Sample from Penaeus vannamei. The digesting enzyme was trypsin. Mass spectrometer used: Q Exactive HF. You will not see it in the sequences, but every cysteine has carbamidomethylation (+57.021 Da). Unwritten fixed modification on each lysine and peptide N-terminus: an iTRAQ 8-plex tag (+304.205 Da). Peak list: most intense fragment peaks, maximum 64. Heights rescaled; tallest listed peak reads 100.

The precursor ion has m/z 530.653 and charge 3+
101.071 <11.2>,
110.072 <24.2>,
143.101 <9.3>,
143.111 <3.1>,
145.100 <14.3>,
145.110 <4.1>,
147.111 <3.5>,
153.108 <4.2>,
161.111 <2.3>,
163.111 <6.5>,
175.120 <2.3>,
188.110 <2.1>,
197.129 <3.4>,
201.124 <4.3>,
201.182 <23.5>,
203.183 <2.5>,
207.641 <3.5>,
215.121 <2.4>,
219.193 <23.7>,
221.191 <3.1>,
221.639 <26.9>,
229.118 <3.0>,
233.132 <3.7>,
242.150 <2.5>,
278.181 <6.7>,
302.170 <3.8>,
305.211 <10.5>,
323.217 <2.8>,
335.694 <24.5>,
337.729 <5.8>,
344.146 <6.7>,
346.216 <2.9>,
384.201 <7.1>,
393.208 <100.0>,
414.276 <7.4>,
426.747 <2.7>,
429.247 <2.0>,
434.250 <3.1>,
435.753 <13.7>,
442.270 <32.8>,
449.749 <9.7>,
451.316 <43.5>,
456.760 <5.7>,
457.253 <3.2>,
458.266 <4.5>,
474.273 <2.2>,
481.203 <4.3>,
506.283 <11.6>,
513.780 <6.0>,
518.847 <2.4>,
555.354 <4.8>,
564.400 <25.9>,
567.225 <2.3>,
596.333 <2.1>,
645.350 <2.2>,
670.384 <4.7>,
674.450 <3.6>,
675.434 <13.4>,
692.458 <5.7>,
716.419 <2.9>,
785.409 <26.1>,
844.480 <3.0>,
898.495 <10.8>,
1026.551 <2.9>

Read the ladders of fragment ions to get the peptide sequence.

Precursor (3+) at m/z 530.653: neutral mass 1588.937 Da.

From a start of water plus a proton (19.018), the y ions read from the C-terminal end:
y1 451.316: +432.298 = K(+304.21)
y2 564.400: +113.084 = L/I
y3 692.458: +128.058 = Q
MH+ minus the last y ion: 897.49 = unidentified residues

b ions: N-terminus first, starting mass one proton (1.007):
b1 442.270: +441.263 = H with the terminal +304.21
b2 555.354: +113.084 = L/I
b3 670.384: +115.030 = tentatively D
b4 785.409: +115.025 = D
b5 898.495: +113.086 = L/I
b6 1026.551: +128.056 = Q
Mass difference, last b ion to MH+ minus H2O: 545.38 = maybe K(+304.21) + L/I; order not shown

These singly charged ions give only part of the sequence: HL<gap 115.030>DLQLK. L = Leu or Ile.

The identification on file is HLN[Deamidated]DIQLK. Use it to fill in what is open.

115.030 = N[Deamidated] (calculated 115.027)
The whole peptide comes to 1588.940 Da, against 1588.937 measured.

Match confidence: very high
Annotation: y1 at 451.316 | y2 at 564.400 | y3 at 692.458 | b1 at 442.270 | b1++ at 221.639 | b2 at 555.354 | b2++ at 278.181 | b3 at 670.384 | b3++ at 335.694 | b4 at 785.409 | b4++ at 393.208 | b5 at 898.495 | b5++ at 449.749 | b6 at 1026.551 | b6++ at 513.780 | y3-H2O at 674.450 | y3-NH3 at 675.434 | b4-H2O++ at 384.201 | a1 at 414.276 | LN[Deamidated]-CO internal at 201.124 | LN[Deamidated] internal at 229.118 | IQ internal at 242.150 | LN[Deamidated]D internal at 344.146 | imm Q at 101.071 | imm H at 110.072 | whole tag at 305.211